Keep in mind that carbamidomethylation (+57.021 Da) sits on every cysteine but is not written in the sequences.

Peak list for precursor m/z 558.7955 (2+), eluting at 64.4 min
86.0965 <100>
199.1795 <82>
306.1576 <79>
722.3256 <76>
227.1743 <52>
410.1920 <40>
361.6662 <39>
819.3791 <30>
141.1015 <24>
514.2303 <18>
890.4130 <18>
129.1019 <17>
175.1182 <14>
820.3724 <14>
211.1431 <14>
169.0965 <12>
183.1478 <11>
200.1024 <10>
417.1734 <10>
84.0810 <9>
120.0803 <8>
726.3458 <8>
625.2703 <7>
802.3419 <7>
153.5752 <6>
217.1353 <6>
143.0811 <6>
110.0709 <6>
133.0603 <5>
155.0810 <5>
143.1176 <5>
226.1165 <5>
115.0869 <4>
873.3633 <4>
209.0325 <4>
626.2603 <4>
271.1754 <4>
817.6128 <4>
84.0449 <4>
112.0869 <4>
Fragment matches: y1 +R = 175.1182 | y2 +M = 306.1576 | y5 +GFD = 625.2703 | y6 +P = 722.3256 | y6(2+) = 361.6662 | y7 +P = 819.3791 | y7(2+) = 410.1920 | y8 +A = 890.4130 | b2 +LL = 227.1743 | a2 = 199.1795 | AP-CO internal = 141.1015 | PG internal = 155.0810 | AP internal = 169.0965 | PGFD internal = 417.1734 | PPGFD internal = 514.2303 | imm(L/I) = 86.0965 | imm(R-NH3) = 112.0869 | imm(F) = 120.0803
Putative peptide: LLAPPGFDMR
Confidence in the match: 0.99
Mods: none; Precursor error: -3.0 ppm; Intensity explained: 80%; Bonds covered: 6 of 9; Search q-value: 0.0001; Residues the ladder does not order: G6-D8

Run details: The analysed material came from Nitrospira moscoviensis. Recorded for this sample: run type: fraction series; strain: M-1; genome: NZ_CP011801.1; material: cells; medium: NOB mineral salts medium with nitrite; setting: membrane bioreactor, steady state; extract: soluble protein fraction, high pH reversed-phase fractionated; fraction: high pH fraction 7. The enzyme used for digestion was trypsin. For these measurements the instrument was Q Exactive.